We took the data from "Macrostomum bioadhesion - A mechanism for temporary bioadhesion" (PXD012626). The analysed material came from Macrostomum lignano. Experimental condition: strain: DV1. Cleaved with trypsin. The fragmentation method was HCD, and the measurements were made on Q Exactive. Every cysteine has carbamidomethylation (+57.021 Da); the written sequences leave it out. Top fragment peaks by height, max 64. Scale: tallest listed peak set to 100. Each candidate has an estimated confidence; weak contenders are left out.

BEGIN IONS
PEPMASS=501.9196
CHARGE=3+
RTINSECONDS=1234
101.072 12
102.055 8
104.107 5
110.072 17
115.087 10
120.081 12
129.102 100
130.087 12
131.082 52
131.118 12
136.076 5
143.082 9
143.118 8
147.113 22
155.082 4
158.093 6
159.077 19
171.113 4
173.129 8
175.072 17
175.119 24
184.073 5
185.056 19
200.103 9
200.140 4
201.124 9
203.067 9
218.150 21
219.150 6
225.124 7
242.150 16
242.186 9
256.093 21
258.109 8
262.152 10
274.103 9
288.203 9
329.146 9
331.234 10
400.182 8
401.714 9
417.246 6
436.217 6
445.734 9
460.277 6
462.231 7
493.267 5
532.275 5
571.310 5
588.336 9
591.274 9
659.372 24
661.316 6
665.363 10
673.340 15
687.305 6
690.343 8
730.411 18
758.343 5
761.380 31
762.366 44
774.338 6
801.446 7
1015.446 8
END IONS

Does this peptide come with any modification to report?
No, none to report.

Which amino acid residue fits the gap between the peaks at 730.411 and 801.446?
Taking the difference yields 71.035, in agreement with alanine (A), residue mass 71.037.

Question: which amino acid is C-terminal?
Lysine, symbol K.

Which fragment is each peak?
147.113 (y1); 218.150 (y2); 331.234 (y3); 460.277 (y4); 588.336 (y5); 659.372 (y6); 730.411 (y7); 801.446 (y8); 673.340 (y13(2+)); 159.077 (b2); 774.338 (b8); 129.102 (y1-H2O); 130.087 (y1-NH3); 200.140 (y2-H2O); 201.124 (y2-NH3); 571.310 (y5-NH3); 131.082 (a2); 256.093 (int. DSA-H2O); 258.109 (int. AGE); 274.103 (int. DSA); 329.146 (int. AQE); 400.182 (int. AAQE); 101.072 (immonium Q); 102.055 (immonium E)

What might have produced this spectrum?
SAGERDSAAAQEIAK - very high, 99%

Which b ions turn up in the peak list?
b2 and b8.